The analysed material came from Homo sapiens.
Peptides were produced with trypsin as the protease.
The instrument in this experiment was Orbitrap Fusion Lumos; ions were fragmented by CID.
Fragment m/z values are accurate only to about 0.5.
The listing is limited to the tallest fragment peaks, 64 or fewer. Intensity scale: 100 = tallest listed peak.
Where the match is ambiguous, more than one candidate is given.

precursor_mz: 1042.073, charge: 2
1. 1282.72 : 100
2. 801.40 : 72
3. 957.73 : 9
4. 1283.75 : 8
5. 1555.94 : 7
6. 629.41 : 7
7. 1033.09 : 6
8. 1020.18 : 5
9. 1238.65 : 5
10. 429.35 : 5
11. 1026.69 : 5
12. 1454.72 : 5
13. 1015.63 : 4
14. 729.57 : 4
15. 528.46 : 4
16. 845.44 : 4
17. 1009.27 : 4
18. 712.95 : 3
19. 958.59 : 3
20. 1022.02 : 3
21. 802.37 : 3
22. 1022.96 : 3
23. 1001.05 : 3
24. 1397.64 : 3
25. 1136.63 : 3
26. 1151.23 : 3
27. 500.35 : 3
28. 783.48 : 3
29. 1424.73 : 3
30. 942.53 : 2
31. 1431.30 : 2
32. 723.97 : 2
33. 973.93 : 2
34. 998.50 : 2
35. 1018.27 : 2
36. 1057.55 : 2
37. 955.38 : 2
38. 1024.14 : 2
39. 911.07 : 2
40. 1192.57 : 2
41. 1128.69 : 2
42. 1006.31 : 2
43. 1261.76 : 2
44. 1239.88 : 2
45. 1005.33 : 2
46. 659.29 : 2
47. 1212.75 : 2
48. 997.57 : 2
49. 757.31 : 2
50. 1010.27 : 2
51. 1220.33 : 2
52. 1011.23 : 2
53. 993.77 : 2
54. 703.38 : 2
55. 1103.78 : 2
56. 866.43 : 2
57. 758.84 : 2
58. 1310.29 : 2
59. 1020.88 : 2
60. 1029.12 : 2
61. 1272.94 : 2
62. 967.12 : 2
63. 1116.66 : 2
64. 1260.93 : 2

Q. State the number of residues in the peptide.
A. Residue count: 17.

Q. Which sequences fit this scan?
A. {"[TMT6plex]-AQVTGDPGAVLWLEEIR": "firm, 99%"}

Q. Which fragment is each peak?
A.
m/z 429.35: b2
m/z 500.35: a3
m/z 629.41: b4
m/z 783.48: b6-18
m/z 801.40: b6
m/z 802.37: b6 isotope
m/z 845.44: y6
m/z 955.38: b8
m/z 998.50: a9
m/z 1026.69: b9
m/z 1033.09: parent-18(2+)
m/z 1057.55: y8
m/z 1238.65: b11
m/z 1282.72: y11
m/z 1283.75: y11 isotope
m/z 1397.64: y12
m/z 1424.73: b12
m/z 1454.72: y13
m/z 1555.94: y14